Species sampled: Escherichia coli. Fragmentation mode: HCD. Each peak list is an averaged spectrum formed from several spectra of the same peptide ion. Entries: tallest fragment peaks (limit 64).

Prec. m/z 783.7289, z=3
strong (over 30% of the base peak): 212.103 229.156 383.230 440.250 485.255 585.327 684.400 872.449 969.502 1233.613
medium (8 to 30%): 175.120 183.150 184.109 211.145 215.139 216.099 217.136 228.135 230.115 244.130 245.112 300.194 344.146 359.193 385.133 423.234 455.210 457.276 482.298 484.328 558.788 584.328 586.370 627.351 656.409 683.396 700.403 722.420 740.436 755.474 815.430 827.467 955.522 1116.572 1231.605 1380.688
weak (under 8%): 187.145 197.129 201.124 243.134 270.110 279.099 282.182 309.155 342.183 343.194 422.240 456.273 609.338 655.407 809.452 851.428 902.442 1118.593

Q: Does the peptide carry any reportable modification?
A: No, there is none to report.

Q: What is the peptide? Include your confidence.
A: EVRELLSQYDFPGDDTPIVR (prob. 0.99)

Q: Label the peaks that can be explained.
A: 175.12: y1, 183.15: int PI-CO, 184.11: b3-H2O^2, 201.12: a2, 211.15: int PI, 215.14: int EL-CO, 216.10: int SQ, 243.13: int EL, 270.11: int PGD, 279.10: int YD, 385.13: int PGDD, 484.33: y4, 485.26: y9^2, 558.79: y10^2, 609.34: b5-H2O, 627.35: b5, 700.40: y6, 722.42: b6-H2O, 740.44: b6, 809.45: b7-H2O, 815.43: y7, 827.47: b7, 872.45: y8, 955.52: b8, 969.50: y9, 1116.57: y10, 1118.59: b9, 1231.61: y11, 1233.61: b10, 1380.69: b11

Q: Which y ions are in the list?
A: y1, y4, y6, y7, y8, y9, y10 and y11.